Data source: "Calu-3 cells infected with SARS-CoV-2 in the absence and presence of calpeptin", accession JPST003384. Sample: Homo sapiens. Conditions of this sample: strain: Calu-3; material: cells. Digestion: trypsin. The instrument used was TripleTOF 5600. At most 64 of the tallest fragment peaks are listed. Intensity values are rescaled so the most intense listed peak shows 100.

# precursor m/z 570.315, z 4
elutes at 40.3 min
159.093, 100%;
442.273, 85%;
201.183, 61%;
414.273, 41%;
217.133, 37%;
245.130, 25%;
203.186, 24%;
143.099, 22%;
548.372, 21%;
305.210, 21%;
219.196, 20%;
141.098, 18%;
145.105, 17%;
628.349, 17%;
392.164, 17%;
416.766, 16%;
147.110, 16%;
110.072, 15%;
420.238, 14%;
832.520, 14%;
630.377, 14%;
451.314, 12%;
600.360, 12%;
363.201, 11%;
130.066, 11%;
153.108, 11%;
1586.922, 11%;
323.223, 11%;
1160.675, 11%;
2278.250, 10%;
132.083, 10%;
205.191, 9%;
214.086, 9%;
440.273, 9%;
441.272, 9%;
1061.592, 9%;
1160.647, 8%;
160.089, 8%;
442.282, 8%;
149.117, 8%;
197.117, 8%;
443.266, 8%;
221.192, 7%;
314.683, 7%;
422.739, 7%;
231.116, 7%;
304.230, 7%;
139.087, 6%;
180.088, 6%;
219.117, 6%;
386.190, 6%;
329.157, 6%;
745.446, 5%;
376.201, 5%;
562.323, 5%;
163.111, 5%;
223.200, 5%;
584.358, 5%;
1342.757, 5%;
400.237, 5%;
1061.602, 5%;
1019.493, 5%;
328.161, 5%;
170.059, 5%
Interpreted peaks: 110.072 [immonium H], 159.093 [immonium W], 217.133 [int. PF-CO], 245.130 [int. PF], 305.210 [cleaved tag], 314.683 [b2(2+)], 363.201 [b3(2+)], 392.164 [int. PFM(+15.99)], 414.273 [a1], 416.766 [y5(2+)], 442.273 [b1], 451.314 [y1], 548.372 [y2], 600.360 [a2], 628.349 [b2], 630.377 [y9(2+)], 832.520 [y5], 1019.493 [b5], 1061.602 [y7], 1160.675 [y8], 2278.250 [p]
Candidate sequences:
* (+304.21)-HWPFM(+15.99)VVNDAGRPK(+304.21) | 0.99
Formula: C90[13C]14H160N28[15N]2O25S
Explained intensity: 53%
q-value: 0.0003
Protein match: Heat shock cognate 71 kDa protein (HSPA8, P11142)